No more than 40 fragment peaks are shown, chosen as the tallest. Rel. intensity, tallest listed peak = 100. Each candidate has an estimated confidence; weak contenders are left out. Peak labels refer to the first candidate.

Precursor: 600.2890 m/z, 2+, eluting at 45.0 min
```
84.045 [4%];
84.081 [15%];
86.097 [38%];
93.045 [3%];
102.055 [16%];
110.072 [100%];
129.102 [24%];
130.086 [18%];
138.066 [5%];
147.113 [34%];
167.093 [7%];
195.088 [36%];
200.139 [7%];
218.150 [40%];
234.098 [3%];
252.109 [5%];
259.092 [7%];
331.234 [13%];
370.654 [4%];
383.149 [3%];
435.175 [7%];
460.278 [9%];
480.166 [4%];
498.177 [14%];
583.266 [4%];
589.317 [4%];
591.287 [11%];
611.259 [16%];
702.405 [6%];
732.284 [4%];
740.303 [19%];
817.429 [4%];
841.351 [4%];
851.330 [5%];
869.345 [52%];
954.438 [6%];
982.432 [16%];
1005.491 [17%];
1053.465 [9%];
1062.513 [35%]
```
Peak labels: {"y1": 147.113, "y2": 218.150, "y3": 331.234, "y4": 460.278, "y5": 589.317, "y6": 702.405, "y7": 817.429, "y9": 1005.491, "y10": 1062.513, "b2": 195.088, "b3": 252.109, "b4": 383.149, "b5": 498.177, "b6": 611.259, "b7": 740.303, "b7++": 370.654, "b8": 869.345, "b8++": 435.175, "b9": 982.432, "b10": 1053.465, "y1-H2O": 129.102, "y1-NH3": 130.086, "y2-H2O": 200.139, "b3-H2O": 234.098, "b5-H2O": 480.166, "b8-H2O": 851.330, "a2": 167.093, "a6": 583.266, "a8": 841.351, "a9": 954.438, "precursor-H2O++": 591.287, "internal EE": 259.092, "E-H2O immonium": 84.045, "K-NH3 immonium": 84.081, "L/I immonium": 86.097, "E immonium": 102.055, "H immonium": 110.072}
Putative peptide: HGGMDIEEIAK
Match confidence: high, 99%
PTMs: none | Molecular formula: C50H82N14O18S | Theoretical neutral mass: 1198.5652 Da | Precursor error: -1.5 ppm | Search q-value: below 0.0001 | Protein: Succinate--CoA ligase [ADP-forming] subunit beta (sucC, A0ABX6EIR5) | Residues: 128-138 | Measured neutral mass: 1198.563 Da

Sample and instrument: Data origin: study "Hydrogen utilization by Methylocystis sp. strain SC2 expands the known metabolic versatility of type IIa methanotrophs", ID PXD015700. The biological material was derived from Methylocystis hydrogenophila. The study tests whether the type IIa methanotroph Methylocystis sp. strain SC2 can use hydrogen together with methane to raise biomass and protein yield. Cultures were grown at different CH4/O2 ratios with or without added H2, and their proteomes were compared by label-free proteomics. Experimental condition: strain: SC2; material: cells. The proteins were cleaved with trypsin. Instrument | Q Exactive.